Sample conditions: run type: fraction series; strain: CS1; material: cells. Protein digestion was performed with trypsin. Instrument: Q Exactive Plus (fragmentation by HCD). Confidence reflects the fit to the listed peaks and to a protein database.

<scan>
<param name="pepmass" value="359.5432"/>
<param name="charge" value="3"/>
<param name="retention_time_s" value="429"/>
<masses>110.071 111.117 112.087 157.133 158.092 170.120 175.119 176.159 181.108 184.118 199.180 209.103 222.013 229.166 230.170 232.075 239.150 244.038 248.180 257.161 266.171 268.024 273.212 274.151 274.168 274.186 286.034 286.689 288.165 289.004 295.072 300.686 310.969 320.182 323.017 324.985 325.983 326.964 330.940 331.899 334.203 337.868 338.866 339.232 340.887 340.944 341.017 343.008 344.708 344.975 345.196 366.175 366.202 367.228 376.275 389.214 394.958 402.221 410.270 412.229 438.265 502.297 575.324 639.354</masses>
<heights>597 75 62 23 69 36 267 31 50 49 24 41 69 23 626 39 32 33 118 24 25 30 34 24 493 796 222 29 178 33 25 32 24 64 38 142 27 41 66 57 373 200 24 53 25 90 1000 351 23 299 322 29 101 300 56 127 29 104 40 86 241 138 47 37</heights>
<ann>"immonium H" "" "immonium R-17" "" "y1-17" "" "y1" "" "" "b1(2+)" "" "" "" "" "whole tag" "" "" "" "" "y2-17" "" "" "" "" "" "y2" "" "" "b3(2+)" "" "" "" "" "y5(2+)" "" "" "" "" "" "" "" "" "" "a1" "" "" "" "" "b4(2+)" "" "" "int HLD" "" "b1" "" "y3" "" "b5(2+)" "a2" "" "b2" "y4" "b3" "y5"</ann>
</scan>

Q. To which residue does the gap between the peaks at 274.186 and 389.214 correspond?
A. The separation is 115.028, consistent with aspartate (D) at residue mass 115.027.

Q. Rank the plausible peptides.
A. [TMT6plex]-HAHLDVR
Match confidence: confident

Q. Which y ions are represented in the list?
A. y1, y2, y3, y4 and y5.